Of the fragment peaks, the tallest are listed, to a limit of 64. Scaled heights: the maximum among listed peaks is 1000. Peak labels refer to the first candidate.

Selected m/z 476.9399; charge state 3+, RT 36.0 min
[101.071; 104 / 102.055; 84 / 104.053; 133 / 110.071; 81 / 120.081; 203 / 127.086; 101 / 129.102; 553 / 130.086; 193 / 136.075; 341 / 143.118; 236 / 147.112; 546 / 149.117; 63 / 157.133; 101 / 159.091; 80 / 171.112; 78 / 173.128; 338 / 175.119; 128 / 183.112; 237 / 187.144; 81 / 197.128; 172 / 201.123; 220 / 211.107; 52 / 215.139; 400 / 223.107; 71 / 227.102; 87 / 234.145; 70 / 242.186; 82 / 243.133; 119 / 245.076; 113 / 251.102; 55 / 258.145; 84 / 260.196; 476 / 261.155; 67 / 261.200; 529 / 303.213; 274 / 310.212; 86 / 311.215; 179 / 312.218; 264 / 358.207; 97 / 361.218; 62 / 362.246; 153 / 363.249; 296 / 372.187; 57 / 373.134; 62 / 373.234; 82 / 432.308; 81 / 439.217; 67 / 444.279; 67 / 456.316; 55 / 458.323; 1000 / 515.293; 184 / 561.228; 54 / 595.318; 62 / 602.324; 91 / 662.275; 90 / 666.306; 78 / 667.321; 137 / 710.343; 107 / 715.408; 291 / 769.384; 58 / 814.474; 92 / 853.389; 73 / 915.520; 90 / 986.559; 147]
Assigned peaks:
  102.06 imm. E
  175.12 y1
  215.14 a2
  243.13 b2
  303.21 y2
  358.21 y6++
  515.29 y4
  715.41 y6
  814.47 y7
  915.52 y8
  986.56 y9
Likeliest peptide: IETVATVSIPDKR - 0.99
Modified residues: none | Chemical formula: C62H109N17O21 | Theoretical neutral mass: 1427.7984 Da | Mass error: -0.4 ppm | Intensity explained: 18% | Cleavages seen: 8 of 12 | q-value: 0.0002 | Residues whose order the peaks leave open: I1-E2, T3-V4, S8-I9, P10-D11

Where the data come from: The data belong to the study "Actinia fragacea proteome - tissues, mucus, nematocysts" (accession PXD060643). Sample: Actinia fragacea. Sample details: material: nematocysts; extract: SDT buffer protein extract, trypsin digest. The peptides result from digestion with trypsin. Instrument for these spectra: Q Exactive HF.